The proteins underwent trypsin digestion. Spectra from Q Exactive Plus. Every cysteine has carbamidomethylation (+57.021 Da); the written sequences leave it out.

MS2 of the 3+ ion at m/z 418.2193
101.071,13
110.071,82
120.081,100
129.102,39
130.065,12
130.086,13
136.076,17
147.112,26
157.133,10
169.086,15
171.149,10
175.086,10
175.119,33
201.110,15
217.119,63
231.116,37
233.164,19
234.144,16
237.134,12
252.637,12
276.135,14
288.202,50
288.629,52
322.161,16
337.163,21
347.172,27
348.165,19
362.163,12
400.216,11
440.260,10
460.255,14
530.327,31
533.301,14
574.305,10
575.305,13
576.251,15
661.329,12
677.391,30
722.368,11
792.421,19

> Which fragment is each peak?
175.119 -> y1 +R, 288.202 -> y2 +I, 530.327 -> y4 +LE, 677.391 -> y5 +F, 792.421 -> y6 +D, 237.134 -> b2 +HV, 231.116 -> b4++ +SH, 576.251 -> b5 +D, 288.629 -> b5++, 362.163 -> b6++ +F, 400.216 -> y3-NH3, 110.071 -> immonium H, 120.081 -> immonium F

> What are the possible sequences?
HVSHDFLEIR, near certain, 99%